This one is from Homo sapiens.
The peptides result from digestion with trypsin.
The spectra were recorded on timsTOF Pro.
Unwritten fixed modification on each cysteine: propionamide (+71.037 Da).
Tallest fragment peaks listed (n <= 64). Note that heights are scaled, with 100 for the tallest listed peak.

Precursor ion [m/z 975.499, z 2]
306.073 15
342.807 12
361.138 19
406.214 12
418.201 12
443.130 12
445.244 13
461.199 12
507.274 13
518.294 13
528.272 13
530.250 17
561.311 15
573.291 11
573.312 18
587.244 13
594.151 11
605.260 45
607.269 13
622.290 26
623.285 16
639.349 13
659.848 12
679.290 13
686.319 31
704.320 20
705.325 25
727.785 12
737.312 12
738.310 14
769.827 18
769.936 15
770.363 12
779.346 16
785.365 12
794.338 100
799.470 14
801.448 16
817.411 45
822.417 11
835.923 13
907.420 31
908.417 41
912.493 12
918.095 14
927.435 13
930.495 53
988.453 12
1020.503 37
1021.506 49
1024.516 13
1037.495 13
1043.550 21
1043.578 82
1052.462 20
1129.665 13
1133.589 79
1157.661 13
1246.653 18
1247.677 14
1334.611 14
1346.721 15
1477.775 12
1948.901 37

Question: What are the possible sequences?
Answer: TGSDLMVLLLLGDESMQK [almost certain, 99%]

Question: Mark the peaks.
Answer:
m/z 361.138: b4
m/z 406.214: y3
m/z 587.244: b6-H2O
m/z 605.260: b6
m/z 622.290: y5
m/z 686.319: b7-H2O
m/z 704.320: b7
m/z 737.312: y6
m/z 794.338: y7
m/z 817.411: b8
m/z 907.420: y8
m/z 912.493: b9-H2O
m/z 930.495: b9
m/z 1020.503: y9
m/z 1043.578: b10
m/z 1133.589: y10
m/z 1246.653: y11

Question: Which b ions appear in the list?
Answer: b4, b6, b7, b8, b9 and b10.

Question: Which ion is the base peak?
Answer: The signal at m/z 794.338 is annotated y7: the last 7 residues (GDESMQK), charge 1+.

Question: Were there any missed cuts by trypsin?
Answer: No, none.

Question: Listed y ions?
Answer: y3, y5, y6, y7, y8, y9, y10 and y11.